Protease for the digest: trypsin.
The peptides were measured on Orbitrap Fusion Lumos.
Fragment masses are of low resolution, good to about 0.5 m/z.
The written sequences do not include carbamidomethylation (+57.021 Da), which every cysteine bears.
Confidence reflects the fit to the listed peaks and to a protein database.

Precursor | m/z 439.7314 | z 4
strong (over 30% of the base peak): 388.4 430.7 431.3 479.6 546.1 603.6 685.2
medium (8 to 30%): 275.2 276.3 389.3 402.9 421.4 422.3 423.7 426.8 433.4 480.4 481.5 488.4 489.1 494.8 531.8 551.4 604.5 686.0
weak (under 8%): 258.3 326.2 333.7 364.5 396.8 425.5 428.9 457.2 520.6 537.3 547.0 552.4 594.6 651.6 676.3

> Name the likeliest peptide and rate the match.
TRPAAHLVDEDYIQK
Certainty: 0.99
Next best: none

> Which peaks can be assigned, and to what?
603.6 b11^2, 685.2 b12^2, 546.1 b10^2, 388.4 y3, 402.9 b11^3, 551.4 y4, 481.5 b9^2, 275.2 y2, 389.3 y3 M+1, 480.4 b5-NH3, 423.7 b8^2, 333.7 y5^2, 552.4 y4 M+1

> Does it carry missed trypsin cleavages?
It has none.

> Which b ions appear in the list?
b8, b9, b10, b11 and b12.

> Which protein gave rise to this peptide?
Tyrosinase copper-binding domain-containing protein (SELMODRAFT_178277, D8SB51), residues 137 to 151; it is shared, with other genes numbering 2.

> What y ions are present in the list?
y2, y3, y4 and y5.